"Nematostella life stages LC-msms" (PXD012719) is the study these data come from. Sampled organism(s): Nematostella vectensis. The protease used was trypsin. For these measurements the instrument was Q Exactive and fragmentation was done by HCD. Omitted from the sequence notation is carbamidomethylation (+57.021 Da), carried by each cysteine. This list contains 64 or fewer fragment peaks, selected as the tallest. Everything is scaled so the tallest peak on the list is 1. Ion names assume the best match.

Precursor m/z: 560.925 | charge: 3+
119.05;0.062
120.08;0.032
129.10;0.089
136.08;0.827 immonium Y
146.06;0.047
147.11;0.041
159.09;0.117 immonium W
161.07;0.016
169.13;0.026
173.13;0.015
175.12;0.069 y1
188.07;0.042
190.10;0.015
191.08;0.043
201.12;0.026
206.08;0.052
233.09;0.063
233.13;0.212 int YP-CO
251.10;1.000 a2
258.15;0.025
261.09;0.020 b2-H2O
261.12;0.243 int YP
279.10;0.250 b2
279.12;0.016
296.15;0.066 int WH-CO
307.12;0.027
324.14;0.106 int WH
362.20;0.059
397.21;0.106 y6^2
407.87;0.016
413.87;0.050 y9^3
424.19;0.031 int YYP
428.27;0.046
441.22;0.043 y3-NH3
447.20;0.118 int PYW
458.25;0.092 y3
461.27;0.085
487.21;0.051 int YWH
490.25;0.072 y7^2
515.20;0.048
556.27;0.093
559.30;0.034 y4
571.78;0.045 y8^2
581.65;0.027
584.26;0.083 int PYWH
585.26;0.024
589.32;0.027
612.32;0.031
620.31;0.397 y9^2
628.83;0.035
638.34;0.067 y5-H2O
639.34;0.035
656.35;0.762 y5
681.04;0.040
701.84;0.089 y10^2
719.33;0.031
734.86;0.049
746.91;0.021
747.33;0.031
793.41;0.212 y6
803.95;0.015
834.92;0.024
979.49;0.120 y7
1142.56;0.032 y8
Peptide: DYYPYWHPTPWR
Conf.: almost certain, 99%
Also possible: nothing close
Mods: none | Molecular formula: C84H101N19O19 | Theoretical neutral mass: 1679.7521 Da | Share of listed intensity explained: 79% | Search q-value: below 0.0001 | From protein: Protein DD3-3 (NEMVEDRAFT_v1g100529, A7S197) | Taxon: Nematostella vectensis | Observed mass: 1679.753 Da | Residues whose order the peaks leave open: D1-Y2, P10-W11